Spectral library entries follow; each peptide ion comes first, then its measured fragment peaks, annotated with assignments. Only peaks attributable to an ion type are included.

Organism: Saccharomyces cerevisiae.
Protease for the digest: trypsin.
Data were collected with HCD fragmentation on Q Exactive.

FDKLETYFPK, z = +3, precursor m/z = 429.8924
102.055 3 (imm E);
120.081 100 (imm F);
129.102 26 (y1-H2O);
130.086 6 (y1-NH3);
136.075 17 (imm Y);
147.112 13 (y1);
226.154 4 (y2-H2O);
235.107 6 (a2);
244.128 3 (b4-NH3^2);
244.165 36 (y2);
391.233 10 (y3);
504.280 3 (b4);
784.385 3 (y6)
Certainty: very high, 99%

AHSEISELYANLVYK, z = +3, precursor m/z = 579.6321
129.102 19 (y1-H2O);
130.085 14 (y1-NH3);
136.075 100 (imm Y);
147.112 16 (y1);
173.128 6 (internal IS-CO);
186.087 5 (internal AN);
201.123 8 (internal IS);
209.102 17 (b2);
215.138 15 (internal EI-CO);
228.133 5 (internal NL);
235.108 5 (internal YA);
243.133 4 (internal EI);
299.169 17 (internal ANL);
310.174 28 (y2);
327.201 5 (internal NLV);
349.150 8 (internal YAN);
407.167 5 (b4-H2O);
409.242 9 (y3);
425.177 22 (b4);
462.234 13 (internal LYAN);
520.248 5 (b5-H2O);
522.328 4 (y4);
538.261 26 (b5);
607.282 19 (b6-H2O);
625.292 8 (b6);
636.369 23 (y5);
707.409 51 (y6);
736.327 33 (b7-H2O);
754.334 45 (b7);
867.424 31 (b8);
870.467 54 (y7)
Certainty: very high, 99%

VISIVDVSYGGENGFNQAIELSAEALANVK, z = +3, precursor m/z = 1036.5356
213.160 17 (b2);
246.181 12 (y2);
282.181 40 (b3-H2O);
300.191 18 (b3);
360.223 21 (y3);
395.264 21 (b4-H2O);
413.279 12 (b4);
415.218 12 (internal SIVD);
431.261 44 (y4);
544.345 20 (y5);
615.380 14 (y6);
627.368 20 (b6);
726.443 11 (b7);
744.418 17 (y7);
815.462 44 (y8);
902.484 81 (y9);
1015.577 56 (y10);
1144.617 100 (y11);
1257.715 35 (y12);
1328.745 40 (y13);
1333.657 15 (b13)
Certainty: very high, 99%